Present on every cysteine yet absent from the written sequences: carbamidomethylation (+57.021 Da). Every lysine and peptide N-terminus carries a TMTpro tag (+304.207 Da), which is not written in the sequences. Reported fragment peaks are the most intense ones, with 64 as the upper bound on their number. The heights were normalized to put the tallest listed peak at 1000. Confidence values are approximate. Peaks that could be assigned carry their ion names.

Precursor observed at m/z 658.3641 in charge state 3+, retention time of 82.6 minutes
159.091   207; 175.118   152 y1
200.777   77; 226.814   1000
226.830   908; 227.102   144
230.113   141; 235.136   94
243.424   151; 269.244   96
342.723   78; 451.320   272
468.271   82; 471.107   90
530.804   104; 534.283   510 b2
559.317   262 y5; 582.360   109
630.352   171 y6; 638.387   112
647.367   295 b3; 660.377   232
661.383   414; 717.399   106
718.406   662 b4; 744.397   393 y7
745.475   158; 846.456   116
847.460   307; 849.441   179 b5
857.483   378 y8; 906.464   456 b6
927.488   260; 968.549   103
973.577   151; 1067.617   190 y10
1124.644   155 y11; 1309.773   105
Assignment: NDIAMGPLINAAALER
P(correct): 99%
Modified residues: only the fixed ones
Chemical formula: C79[13C]7H146N22[15N]2O26S
Precursor mass error: -1.6 ppm
Intensity explained: 40%
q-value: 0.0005

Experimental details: enzyme=trypsin. Which instrument? Orbitrap Fusion Lumos.